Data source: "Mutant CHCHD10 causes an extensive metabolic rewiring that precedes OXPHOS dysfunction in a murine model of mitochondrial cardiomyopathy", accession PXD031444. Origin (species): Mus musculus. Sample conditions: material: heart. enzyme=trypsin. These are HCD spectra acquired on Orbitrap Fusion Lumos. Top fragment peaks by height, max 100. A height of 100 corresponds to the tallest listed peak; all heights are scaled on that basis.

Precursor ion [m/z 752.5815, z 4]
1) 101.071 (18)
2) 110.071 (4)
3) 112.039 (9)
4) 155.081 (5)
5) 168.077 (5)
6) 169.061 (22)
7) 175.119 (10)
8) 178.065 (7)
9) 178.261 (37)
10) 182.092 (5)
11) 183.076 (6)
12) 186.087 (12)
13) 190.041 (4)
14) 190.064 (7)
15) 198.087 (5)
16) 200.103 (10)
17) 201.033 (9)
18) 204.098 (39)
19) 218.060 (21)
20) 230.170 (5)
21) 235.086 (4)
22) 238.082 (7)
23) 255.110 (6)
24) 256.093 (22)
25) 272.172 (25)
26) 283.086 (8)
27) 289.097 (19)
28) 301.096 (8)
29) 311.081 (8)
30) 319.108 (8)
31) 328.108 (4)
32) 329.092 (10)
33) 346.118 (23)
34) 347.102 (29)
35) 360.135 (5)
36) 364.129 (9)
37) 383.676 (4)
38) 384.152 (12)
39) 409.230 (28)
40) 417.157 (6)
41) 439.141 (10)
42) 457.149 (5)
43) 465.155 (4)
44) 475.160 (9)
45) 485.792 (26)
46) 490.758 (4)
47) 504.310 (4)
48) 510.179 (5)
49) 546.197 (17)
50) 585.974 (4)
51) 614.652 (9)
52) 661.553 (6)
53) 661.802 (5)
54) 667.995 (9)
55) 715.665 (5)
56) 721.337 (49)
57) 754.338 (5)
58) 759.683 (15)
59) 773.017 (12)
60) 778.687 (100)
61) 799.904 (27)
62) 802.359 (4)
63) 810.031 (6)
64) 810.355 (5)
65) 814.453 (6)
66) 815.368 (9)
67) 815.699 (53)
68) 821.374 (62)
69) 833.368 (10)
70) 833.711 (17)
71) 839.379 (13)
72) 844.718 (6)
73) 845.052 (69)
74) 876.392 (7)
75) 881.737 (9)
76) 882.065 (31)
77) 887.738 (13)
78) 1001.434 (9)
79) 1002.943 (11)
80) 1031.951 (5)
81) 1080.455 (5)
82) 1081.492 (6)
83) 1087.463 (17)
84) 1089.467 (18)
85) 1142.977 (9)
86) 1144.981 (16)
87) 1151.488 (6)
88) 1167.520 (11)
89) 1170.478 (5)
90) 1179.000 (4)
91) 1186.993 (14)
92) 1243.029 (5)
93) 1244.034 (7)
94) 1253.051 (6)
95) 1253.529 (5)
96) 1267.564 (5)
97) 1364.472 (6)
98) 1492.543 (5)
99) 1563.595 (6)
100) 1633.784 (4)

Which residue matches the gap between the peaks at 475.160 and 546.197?
The peaks are 71.037 apart, matching alanine (A) with residue mass 71.037.

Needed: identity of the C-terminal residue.
Residue: arginine (R).

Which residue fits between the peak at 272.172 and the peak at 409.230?
The peaks are 137.058 apart, matching histidine (H) with residue mass 137.059.

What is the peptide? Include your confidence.
1) [Acetyl]-SGC[Carbamidomethyl]QAQGDC[Carbamidomethyl]C[Carbamidomethyl]SRPC[Carbamidomethyl]GAQDK[TMTpro]EHPR [99%]

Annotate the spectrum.
175.119 y1, 272.172 y2, 409.230 y3, 485.792 y5²⁺, 799.904 y11²⁺, 614.652 y13³⁺, 667.995 y14³⁺, 721.337 y15³⁺, 759.683 y16³⁺, 1167.520 y17²⁺, 778.687 y17³⁺, 821.374 y18³⁺, 845.052 y19³⁺, 887.738 y20³⁺, 347.102 b3, 475.160 b4, 546.197 b5, 169.061 b2-H2O, 329.092 b3-H2O, 457.149 b4-H2O, 319.108 a3, 186.087 internal QG, 190.064 internal GC[Carbamidomethyl]-CO, 200.103 internal QA, 218.060 internal GC[Carbamidomethyl], 289.097 internal C[Carbamidomethyl]Q, 346.118 internal GC[Carbamidomethyl]Q, 360.135 internal C[Carbamidomethyl]QA, 417.157 internal GC[Carbamidomethyl]QA, 101.071 Q immonium, 110.071 H immonium

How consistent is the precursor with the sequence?
Since the calculated m/z is 752.5791, the error works out to +3.2 ppm.

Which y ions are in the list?
y1, y2, y3, y5, y11, y13, y14, y15, y16, y17, y18, y19 and y20.

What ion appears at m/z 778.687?
The signal at m/z 778.687 corresponds to y17³⁺, namely the last 17 residues (GDCCSRPCGAQDKEHPR), charge 3+.

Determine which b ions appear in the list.
b3, b4 and b5.